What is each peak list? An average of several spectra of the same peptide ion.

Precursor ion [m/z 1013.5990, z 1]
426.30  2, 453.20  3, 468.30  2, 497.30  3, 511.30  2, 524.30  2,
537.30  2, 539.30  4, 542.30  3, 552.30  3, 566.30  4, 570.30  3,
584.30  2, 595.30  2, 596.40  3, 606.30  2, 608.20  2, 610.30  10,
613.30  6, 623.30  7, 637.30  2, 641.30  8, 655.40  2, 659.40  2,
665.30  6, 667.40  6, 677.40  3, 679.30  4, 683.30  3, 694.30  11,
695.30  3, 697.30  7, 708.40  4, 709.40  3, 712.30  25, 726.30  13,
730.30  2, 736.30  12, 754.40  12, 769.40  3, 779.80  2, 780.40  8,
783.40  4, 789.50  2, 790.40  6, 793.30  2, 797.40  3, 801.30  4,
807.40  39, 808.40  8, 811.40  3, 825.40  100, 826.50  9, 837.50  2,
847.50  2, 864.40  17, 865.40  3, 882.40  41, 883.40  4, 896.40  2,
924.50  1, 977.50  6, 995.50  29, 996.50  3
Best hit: LVAASQAALGL - almost certain
PTMs: none | Calculated monoisotopic mass: 1012.5917 Da | Explained intensity: 60% | Bonds covered: 2 of 10 | From protein: Albumin (ALB, P02768) | Residues whose order the peaks leave open: L1-L9
What each peak is: 825.40 = b9, 882.40 = b10, 694.30 = b8-H2O, 807.40 = b9-H2O, 864.40 = b10-H2O, 641.30 = b7 or y7-H2O, 712.30 = b8 or y8-H2O, 995.50 = precursor-H2O, 695.30 = b8-H2O+i, 808.40 = b9-H2O+i, 826.50 = b9+i, 865.40 = b10-H2O+i, 883.40 = b10+i

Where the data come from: organism=Homo sapiens. Fragmentation method: CID. The fragment scans are low resolution (about ±0.5 m/z).